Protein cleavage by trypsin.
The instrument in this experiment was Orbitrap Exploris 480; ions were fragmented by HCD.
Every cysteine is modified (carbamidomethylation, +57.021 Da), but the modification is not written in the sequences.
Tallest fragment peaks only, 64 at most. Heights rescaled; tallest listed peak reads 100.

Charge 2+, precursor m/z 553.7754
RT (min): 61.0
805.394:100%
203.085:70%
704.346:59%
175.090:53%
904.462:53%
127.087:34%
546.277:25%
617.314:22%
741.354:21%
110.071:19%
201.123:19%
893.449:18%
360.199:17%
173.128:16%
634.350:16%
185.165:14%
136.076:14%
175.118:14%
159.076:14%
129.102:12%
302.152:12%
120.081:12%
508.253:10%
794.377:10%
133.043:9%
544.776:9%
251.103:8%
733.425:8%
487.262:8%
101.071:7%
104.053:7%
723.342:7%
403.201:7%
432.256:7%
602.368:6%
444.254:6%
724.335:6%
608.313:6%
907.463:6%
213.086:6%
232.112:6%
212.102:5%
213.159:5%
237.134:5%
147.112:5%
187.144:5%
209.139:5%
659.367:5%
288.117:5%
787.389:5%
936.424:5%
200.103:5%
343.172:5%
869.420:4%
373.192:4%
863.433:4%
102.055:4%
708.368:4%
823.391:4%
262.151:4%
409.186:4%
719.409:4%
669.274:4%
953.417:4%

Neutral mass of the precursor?
The expression (m/z − 1.00728) × 2 evaluates to 1105.536 Da.

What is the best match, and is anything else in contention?
* AMVTSAWGGAR | near certain

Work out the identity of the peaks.
immonium M: 104.05
SA internal: 159.08
VT-CO internal: 173.13
a_2: 175.09
y_1: 175.12
VT internal: 201.12
b_2: 203.09
b_3: 302.15
y_4-NH3: 343.17
y_4: 360.20
b_4: 403.20
y_5: 546.28
y_6: 617.31
y_7: 704.35
y_8-H2O: 787.39
y_8: 805.39
y_9: 904.46
Further peaks fit a co-eluting peptide: IVCVGTTSLR (2+), giving b_2 213.16, b_3 373.19, y_6 634.35, y_7 733.43, y_8 893.45